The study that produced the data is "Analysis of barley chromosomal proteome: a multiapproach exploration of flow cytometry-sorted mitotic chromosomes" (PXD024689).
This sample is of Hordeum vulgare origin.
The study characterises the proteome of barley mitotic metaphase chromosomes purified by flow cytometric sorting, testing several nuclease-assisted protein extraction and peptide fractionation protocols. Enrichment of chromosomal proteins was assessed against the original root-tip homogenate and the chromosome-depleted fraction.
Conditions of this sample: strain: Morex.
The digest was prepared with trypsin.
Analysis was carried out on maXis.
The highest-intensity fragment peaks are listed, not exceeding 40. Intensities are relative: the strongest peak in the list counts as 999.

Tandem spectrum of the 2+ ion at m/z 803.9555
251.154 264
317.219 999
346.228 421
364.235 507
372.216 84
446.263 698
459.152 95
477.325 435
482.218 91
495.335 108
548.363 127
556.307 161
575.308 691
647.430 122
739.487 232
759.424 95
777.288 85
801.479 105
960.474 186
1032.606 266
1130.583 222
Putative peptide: HLLLAVRNDEELGK
Probability correct: 99%
PTMs: none | Elemental formula: C70H119N21O22 | Calculated mass: 1605.8839 Da | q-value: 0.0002 | Residues the ladder does not order: H1-L2, R7-D9, L12-K14
Marked peaks: 317.219 is y3 | 446.263 is y4 | 575.308 is y5 | 960.474 is y8 | 1130.583 is y10 | 251.154 is b2 | 364.235 is b3 | 477.325 is b4 | 548.363 is b5 | 647.430 is b6 | 1032.606 is b9 | 346.228 is b3-H2O